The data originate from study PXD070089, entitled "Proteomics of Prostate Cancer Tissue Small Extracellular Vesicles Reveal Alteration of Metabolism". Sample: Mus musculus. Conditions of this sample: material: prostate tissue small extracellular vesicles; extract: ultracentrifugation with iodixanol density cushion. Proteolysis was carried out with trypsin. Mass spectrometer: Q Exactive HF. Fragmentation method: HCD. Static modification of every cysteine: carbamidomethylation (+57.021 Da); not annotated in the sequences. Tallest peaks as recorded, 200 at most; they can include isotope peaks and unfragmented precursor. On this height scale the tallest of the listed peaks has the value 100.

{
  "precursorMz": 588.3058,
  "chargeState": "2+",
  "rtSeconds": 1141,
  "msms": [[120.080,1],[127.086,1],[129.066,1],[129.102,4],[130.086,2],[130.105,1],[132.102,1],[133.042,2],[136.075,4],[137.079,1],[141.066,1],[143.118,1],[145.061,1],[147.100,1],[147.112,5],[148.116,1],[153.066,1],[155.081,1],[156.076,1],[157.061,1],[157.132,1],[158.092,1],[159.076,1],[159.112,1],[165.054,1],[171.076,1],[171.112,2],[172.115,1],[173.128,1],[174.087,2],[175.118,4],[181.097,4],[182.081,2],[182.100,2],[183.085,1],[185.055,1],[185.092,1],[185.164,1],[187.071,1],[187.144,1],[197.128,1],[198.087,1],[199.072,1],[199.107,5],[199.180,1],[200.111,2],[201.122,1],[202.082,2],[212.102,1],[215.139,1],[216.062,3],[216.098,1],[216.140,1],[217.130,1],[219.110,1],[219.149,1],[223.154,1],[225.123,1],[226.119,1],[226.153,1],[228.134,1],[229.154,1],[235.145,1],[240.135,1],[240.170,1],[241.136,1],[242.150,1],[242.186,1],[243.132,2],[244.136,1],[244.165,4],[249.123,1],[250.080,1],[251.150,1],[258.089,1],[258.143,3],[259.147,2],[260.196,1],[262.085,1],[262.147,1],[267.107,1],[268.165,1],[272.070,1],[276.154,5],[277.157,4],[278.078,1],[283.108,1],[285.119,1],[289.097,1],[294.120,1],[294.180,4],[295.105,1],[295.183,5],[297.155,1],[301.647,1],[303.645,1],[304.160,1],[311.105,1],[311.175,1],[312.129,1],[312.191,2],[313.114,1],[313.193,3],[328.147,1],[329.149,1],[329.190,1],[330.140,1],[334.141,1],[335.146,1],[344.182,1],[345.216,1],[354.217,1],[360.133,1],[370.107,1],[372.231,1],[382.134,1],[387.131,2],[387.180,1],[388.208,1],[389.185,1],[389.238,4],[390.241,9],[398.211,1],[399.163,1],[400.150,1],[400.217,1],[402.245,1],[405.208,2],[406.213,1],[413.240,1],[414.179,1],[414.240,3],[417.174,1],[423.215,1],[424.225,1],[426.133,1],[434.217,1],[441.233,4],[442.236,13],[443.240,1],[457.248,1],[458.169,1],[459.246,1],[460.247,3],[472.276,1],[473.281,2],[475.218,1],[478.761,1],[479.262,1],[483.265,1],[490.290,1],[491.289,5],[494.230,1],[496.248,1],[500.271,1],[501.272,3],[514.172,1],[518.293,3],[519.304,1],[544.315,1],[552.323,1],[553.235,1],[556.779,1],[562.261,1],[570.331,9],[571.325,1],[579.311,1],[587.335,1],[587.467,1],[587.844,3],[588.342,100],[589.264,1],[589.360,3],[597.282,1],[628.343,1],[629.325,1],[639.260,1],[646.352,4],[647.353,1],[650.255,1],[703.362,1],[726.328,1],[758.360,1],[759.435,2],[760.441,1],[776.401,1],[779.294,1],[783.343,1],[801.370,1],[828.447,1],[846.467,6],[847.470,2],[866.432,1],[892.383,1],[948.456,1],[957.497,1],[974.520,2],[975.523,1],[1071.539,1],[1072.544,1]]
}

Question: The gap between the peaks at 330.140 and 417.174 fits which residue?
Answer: They sit 87.034 apart, and that matches serine (S) (residue mass 87.032).

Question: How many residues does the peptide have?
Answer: It contains 10 residues.

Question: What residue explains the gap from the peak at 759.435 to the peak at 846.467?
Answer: Here the gap is 87.032, a match for serine (S) with its residue mass of 87.032.

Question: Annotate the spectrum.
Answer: y1 +R = 175.118 | y2 +E = 304.160 | y3 +T = 405.208 | y4 +L = 518.293 | y5 +Q = 646.352 | y6 +L = 759.435 | y7 +S = 846.467 | y8 +Q = 974.520 | b2 +NS = 202.082 | b3 +Q = 330.140 | b4 +S = 417.174 | y1-NH3 = 158.092 | y5-H2O = 628.343 | y5-NH3 = 629.325 | y8-NH3 = 957.497 | y8-H2O 2+ = 478.761 | b2-NH3 = 185.055 | b3-H2O = 312.129 | b3-NH3 = 313.114 | b4-H2O = 399.163 | a2 = 174.087 | y3 M+1 = 406.213 | y8-H2O 2+ M+1 = 479.262 | y5 M+1 = 647.353 | y6 M+1 = 760.441 | y7 M+1 = 847.470 | y8 M+1 = 975.523

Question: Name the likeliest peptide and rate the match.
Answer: NSQSLQLTER (0.99)

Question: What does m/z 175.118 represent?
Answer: That peak, m/z 175.118, is y1: the last residue (R), charge 1+.